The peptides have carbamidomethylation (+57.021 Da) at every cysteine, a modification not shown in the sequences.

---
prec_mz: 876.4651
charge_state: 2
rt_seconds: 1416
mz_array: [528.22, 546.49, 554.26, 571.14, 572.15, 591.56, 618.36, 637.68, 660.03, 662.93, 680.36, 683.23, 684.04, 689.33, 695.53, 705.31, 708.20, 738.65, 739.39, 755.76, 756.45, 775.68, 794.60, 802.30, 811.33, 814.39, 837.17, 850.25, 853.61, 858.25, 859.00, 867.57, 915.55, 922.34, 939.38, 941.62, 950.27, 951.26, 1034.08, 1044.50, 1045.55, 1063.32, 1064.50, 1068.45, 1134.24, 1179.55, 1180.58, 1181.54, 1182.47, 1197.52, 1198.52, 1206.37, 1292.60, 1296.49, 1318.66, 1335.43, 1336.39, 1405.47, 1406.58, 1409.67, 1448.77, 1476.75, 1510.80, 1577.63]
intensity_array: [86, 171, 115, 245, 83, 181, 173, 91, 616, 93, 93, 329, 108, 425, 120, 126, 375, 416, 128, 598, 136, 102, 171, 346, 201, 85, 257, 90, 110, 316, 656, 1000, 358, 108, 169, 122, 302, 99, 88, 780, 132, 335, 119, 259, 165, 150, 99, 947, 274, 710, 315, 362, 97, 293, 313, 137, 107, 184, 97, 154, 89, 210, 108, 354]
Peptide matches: {"FQSAHHELIASAIATR": 0.99}
Monoisotopic mass: 1750.9115 Da
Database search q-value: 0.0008
From protein: 6-phospho-beta-glucosidase (C8U37_104112, A0A2T5INR2)
Position in protein: 206-221
Species: Trichococcus patagoniensis
Order not shown by the fragments: F1-S3, S11-A12, A14-T15
Marked peaks: 554.26 is b5-NH3 | 571.14 is b5 | 572.15 is b5 isotope | 591.56 is y11²⁺ | 618.36 is y6 | 660.03 is y12²⁺ | 680.36 is a6 | 689.33 is y7 | 695.53 is y13²⁺ | 708.20 is b6 | 738.65 is y14²⁺ or b14²⁺ | 802.30 is y8 | 837.17 is b7 | 867.57 is parent-H2O²⁺ | 915.55 is y9 | 950.27 is b8 | 951.26 is b8 isotope | 1044.50 is y10 | 1045.55 is y10 isotope | 1063.32 is b9 | 1064.50 is b9 isotope | 1181.54 is y11 | 1182.47 is y11 isotope | 1292.60 is b12 | 1318.66 is y12 | 1405.47 is b13 | 1406.58 is b13 isotope | 1476.75 is y14 or b14 | 1577.63 is b15

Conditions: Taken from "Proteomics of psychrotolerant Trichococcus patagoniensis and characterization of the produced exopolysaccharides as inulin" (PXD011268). The specimen is from Trichococcus patagoniensis. Sample details: strain: DSM 18806T; material: cells; treatment: growth at 30 °C; extract: French press lysate, in-gel tryptic digest; fraction: gel slice b. Proteins were cut into peptides with trypsin. Fragmentation by CID; spectra measured on LTQ Orbitrap. Fragment masses are of low resolution, good to about 0.5 m/z.